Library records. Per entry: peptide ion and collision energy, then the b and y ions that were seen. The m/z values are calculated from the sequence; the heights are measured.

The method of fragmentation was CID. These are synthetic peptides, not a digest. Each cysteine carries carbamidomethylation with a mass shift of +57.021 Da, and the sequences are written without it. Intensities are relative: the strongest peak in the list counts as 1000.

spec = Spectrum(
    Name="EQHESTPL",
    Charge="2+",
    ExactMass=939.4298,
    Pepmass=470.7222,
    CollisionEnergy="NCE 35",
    ms2={229.155: (1000, "y(2)"), 330.202: (50, "y(3)"), 342.172: (110, "y(6) 2+"), 356.648: (10, "b(6) 2+"), 395.167: (20, "b(3)"), 405.175: (100, "b(7) 2+"), 417.234: (20, "y(4)"), 524.210: (10, "b(4)"), 611.242: (40, "b(5)"), 683.336: (10, "y(6)"), 712.290: (560, "b(6)")}
)

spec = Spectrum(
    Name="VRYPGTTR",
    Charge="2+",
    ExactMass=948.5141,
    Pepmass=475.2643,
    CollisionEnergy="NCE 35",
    ms2={175.119: (230, "y(1)"), 256.177: (350, "b(2)"), 258.650: (50, "b(4) 2+"), 266.148: (50, "y(5) 2+"), 276.167: (50, "y(2)"), 347.680: (90, "y(6) 2+"), 377.214: (30, "y(3)"), 388.208: (50, "b(7) 2+"), 419.240: (340, "b(3)"), 425.730: (330, "y(7) 2+"), 434.236: (120, "y(4)"), 531.289: (840, "y(5)"), 573.314: (120, "b(5)"), 674.362: (130, "b(6)"), 694.352: (1000, "y(6)"), 775.410: (200, "b(7)")}
)

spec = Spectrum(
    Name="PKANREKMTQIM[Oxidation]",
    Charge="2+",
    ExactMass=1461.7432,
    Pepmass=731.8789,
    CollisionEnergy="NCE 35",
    ms2={226.155: (11, "b(2)"), 279.137: (42, "y(2)"), 384.193: (11, "y(6) 2+"), 411.235: (11, "b(4)"), 508.244: (32, "y(4)"), 526.765: (11, "y(8) 2+"), 528.785: (42, "b(9) 2+"), 567.336: (53, "b(5)"), 583.786: (53, "y(9) 2+"), 592.814: (126, "b(10) 2+"), 639.284: (42, "y(5)"), 649.356: (1000, "b(11) 2+"), 683.352: (147, "y(11) 2+"), 696.379: (105, "b(6)"), 767.379: (21, "y(6)"), 824.474: (74, "b(7)"), 955.514: (105, "b(8)"), 1184.620: (53, "b(10)"), 1297.704: (42, "b(11)")}
)

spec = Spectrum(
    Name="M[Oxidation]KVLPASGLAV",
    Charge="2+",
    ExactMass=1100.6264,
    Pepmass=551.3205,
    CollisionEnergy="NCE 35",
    ms2={189.123: (40, "y(2)"), 359.229: (10, "y(4)"), 375.206: (20, "b(3)"), 400.720: (30, "b(8) 2+"), 446.261: (30, "y(5)"), 457.262: (380, "b(9) 2+"), 488.290: (280, "b(4)"), 492.781: (1000, "b(10) 2+"), 517.298: (10, "y(6)"), 614.351: (260, "y(7)"), 656.380: (40, "b(6)"), 727.435: (20, "y(8)"), 743.412: (20, "b(7)"), 800.433: (80, "b(8)"), 826.503: (30, "y(9)"), 913.518: (150, "b(9)"), 954.598: (10, "y(10)"), 984.555: (20, "b(10)")}
)

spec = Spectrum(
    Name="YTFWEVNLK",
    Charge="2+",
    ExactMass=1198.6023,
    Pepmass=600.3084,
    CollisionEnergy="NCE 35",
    ms2={237.158: (200, "y(4) 2+"), 260.197: (40, "y(2)"), 265.118: (250, "b(2)"), 374.240: (160, "y(3)"), 394.719: (270, "y(6) 2+"), 412.187: (40, "b(3)"), 468.253: (520, "y(7) 2+"), 473.308: (210, "y(4)"), 518.777: (30, "y(8) 2+"), 602.351: (40, "y(5)"), 727.309: (60, "b(5)"), 788.430: (670, "y(6)"), 826.377: (60, "b(6)"), 935.499: (1000, "y(7)"), 940.420: (20, "b(7)"), 1036.546: (100, "y(8)"), 1053.504: (30, "b(8)")}
)

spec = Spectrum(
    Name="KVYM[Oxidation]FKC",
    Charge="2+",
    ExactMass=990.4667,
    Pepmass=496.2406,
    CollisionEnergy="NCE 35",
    ms2={179.048: (646, "y(1)"), 228.171: (104, "b(2)"), 307.143: (83, "y(2)"), 382.659: (21, "y(5) 2+"), 391.234: (62, "b(3)"), 407.220: (62, "b(6) 2+"), 432.193: (146, "y(6) 2+"), 454.212: (167, "y(3)"), 538.269: (62, "b(4)"), 601.247: (125, "y(4)"), 685.338: (229, "b(5)"), 764.311: (792, "y(5)"), 813.433: (1000, "b(6)"), 863.379: (521, "y(6)")}
)

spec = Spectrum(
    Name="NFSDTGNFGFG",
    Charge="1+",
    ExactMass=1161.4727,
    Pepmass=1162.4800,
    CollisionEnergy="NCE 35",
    ms2={427.198: (20, "y(4)"), 464.178: (10, "b(4)"), 541.241: (40, "y(5)"), 565.225: (20, "b(5)"), 598.262: (60, "y(6)"), 622.247: (80, "b(6)"), 699.310: (130, "y(7)"), 736.290: (120, "b(7)"), 814.337: (80, "y(8)"), 883.358: (730, "b(8)"), 901.369: (260, "y(9)"), 940.380: (220, "b(9)"), 1048.437: (70, "y(10)"), 1087.448: (1000, "b(10)")}
)

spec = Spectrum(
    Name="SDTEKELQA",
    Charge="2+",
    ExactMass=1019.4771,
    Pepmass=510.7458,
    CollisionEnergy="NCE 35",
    ms2={203.066: (30, "b(2)"), 218.114: (40, "y(2)"), 304.114: (20, "b(3)"), 331.198: (10, "y(3)"), 359.193: (10, "y(6) 2+"), 402.193: (40, "b(7) 2+"), 409.716: (60, "y(7) 2+"), 433.157: (70, "b(4)"), 460.240: (20, "y(4)"), 466.222: (1000, "b(8) 2+"), 467.230: (20, "y(8) 2+"), 561.251: (20, "b(5)"), 588.335: (20, "y(5)"), 717.378: (20, "y(6)"), 803.378: (100, "b(7)"), 818.425: (40, "y(7)")}
)

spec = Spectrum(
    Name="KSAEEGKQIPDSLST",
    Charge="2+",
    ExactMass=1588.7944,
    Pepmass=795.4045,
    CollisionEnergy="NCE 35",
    ms2={416.214: (30, "b(4)"), 486.261: (30, "b(9) 2+"), 545.257: (60, "b(5)"), 592.301: (90, "b(11) 2+"), 602.278: (40, "b(6)"), 619.293: (580, "y(6)"), 635.817: (90, "b(12) 2+"), 692.359: (490, "b(13) 2+"), 730.373: (110, "b(7)"), 731.357: (30, "y(14) 2+"), 732.377: (90, "y(7)"), 735.875: (320, "b(14) 2+"), 858.432: (70, "b(8)"), 860.436: (30, "y(8)"), 971.516: (1000, "b(9)"), 988.531: (20, "y(9)"), 1045.552: (110, "y(10)"), 1068.568: (30, "b(10)"), 1174.595: (70, "y(11)"), 1183.595: (110, "b(11)"), 1270.627: (20, "b(12)"), 1303.638: (20, "y(12)"), 1374.675: (30, "y(13)"), 1383.711: (10, "b(13)"), 1461.707: (70, "y(14)")}
)

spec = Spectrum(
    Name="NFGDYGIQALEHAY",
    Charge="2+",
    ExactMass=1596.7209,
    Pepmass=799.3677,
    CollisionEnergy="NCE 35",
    ms2={262.119: (110, "b(2)"), 319.140: (40, "b(3)"), 390.177: (170, "y(3)"), 416.203: (40, "y(7) 2+"), 434.167: (190, "b(4)"), 472.745: (10, "y(8) 2+"), 501.256: (70, "y(9) 2+"), 519.220: (230, "y(4)"), 582.788: (20, "y(10) 2+"), 597.230: (280, "b(5)"), 632.304: (470, "y(5)"), 640.301: (10, "y(11) 2+"), 654.252: (150, "b(6)"), 668.812: (150, "y(12) 2+"), 673.312: (360, "b(12) 2+"), 703.341: (620, "y(6)"), 708.831: (750, "b(13) 2+"), 742.346: (200, "y(13) 2+"), 767.336: (500, "b(7)"), 831.400: (750, "y(7)"), 895.394: (220, "b(8)"), 944.484: (200, "y(8)"), 966.432: (270, "b(9)"), 1001.505: (1000, "y(9)"), 1079.516: (190, "b(10)"), 1164.568: (510, "y(10)"), 1208.558: (120, "b(11)"), 1279.595: (140, "y(11)"), 1336.617: (740, "y(12)"), 1345.617: (20, "b(12)")}
)